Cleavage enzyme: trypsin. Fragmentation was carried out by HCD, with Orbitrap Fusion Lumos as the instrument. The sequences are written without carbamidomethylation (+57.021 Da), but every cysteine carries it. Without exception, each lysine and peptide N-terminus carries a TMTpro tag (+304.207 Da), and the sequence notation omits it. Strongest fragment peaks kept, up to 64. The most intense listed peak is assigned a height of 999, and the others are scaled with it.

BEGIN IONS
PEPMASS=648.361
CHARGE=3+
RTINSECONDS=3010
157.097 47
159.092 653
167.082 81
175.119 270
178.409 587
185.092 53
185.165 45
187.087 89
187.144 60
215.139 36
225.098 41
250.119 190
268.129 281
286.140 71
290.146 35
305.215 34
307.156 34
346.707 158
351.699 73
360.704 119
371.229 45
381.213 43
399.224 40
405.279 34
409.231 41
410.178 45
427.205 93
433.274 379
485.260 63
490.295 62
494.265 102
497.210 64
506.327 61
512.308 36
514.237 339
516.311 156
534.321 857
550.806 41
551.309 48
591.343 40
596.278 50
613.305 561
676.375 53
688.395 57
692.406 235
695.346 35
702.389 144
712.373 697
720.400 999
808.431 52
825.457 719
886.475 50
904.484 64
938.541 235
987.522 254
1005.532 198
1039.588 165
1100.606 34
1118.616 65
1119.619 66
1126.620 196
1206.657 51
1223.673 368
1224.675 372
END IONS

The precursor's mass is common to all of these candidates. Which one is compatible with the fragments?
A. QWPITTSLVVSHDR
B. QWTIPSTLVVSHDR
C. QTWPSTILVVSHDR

QTWPSTILVVSHDR, choice C. Matching b and y ions: 10 for A, 12 for B and 18 for C.

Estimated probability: 99%
Explained peaks:
int PS-CO	157.10
imm(W)	159.09
int PS-H2O	167.08
y1	175.12
int PS	185.09
int TI-CO	187.14
int TI	215.14
int SH	225.10
int PST-H2O	268.13
int PST	286.14
y2	290.15
intact tag	305.22
y5^2	307.16
int PSTI	399.22
a1	405.28
y3-NH3	410.18
y3	427.21
b1	433.27
y4-NH3	497.21
a2	506.33
int PSTIL	512.31
y4	514.24
b2-H2O	516.31
b2	534.32
y5-NH3	596.28
y5	613.31
a3	692.41
y6-NH3	695.35
b3-H2O	702.39
y6	712.37
b3	720.40
y7-NH3	808.43
y7	825.46
b5-H2O	886.48
b5	904.48
y8	938.54
b6-H2O	987.52
b6	1005.53
y9	1039.59
b7-H2O	1100.61
b7	1118.62
b7 M+1	1119.62
y10	1126.62
y11-NH3	1206.66
y11	1223.67
y11 M+1	1224.68